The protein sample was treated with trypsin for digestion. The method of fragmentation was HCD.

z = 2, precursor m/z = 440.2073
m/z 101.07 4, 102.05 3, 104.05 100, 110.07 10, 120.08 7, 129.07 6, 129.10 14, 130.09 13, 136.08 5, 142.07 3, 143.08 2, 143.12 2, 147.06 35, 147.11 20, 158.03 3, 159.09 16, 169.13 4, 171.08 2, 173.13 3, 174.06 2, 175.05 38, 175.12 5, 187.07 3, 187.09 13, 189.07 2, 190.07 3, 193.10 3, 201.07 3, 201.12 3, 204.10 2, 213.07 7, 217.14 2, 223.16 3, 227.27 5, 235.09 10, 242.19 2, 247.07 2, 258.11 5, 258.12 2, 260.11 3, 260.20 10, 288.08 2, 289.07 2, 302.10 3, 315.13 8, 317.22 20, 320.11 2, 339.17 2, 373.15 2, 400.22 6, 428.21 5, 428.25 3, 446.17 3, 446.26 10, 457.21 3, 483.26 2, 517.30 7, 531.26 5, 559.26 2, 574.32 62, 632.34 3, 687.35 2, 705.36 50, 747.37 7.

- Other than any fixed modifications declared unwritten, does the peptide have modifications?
  Yes, as follows: carbamylation on the N-terminus.

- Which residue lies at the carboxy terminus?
  K, that is, lysine.

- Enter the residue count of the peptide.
  The peptide is 8 residues long.

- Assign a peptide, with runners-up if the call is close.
  (carb)-MMGAEGLK
ID confidence: fairly confident

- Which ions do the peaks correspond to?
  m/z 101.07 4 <GA-CO internal>, 102.05 3 <imm E>, 104.05 100 <imm M>, 110.07 10 <?>, 120.08 7 <?>, 129.07 6 <GA internal>, 129.10 14 <y1-H2O>, 130.09 13 <y1-NH3>, 136.08 5 <?>, 142.07 3 <?>, 143.08 2 <?>, 143.12 2 <?>, 147.06 35 <a1>, 147.11 20 <y1>, 158.03 3 <?>, 159.09 16 <?>, 169.13 4 <?>, 171.08 2 <?>, 173.13 3 <?>, 174.06 2 <?>, 175.05 38 <b1>, 175.12 5 <?>, 187.07 3 <EG internal>, 187.09 13 <?>, 189.07 2 <MG internal>, 190.07 3 <?>, 193.10 3 <?>, 201.07 3 <?>, 201.12 3 <?>, 204.10 2 <?>, 213.07 7 <?>, 217.14 2 <?>, 223.16 3 <?>, 227.27 5 <?>, 235.09 10 <?>, 242.19 2 <y2-H2O>, 247.07 2 <?>, 258.11 5 <GAE internal>, 258.12 2 <?>, 260.11 3 <MGA internal>, 260.20 10 <y2>, 288.08 2 <b2-H2O>, 289.07 2 <?>, 302.10 3 <?>, 315.13 8 <GAEG internal>, 317.22 20 <y3>, 320.11 2 <?>, 339.17 2 <?>, 373.15 2 <?>, 400.22 6 <?>, 428.21 5 <?>, 428.25 3 <y4-H2O>, 446.17 3 <?>, 446.26 10 <y4>, 457.21 3 <?>, 483.26 2 <?>, 517.30 7 <y5>, 531.26 5 <?>, 559.26 2 <?>, 574.32 62 <y6>, 632.34 3 <?>, 687.35 2 <y7-H2O>, 705.36 50 <y7>, 747.37 7 <?>.

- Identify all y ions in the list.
  y1, y2, y3, y4, y5, y6 and y7.

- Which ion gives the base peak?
  m/z 104.05 corresponds to imm M, i.e. the immonium ion of methionine.

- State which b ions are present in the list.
  b1.

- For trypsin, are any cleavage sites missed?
  Missed cleavages: none.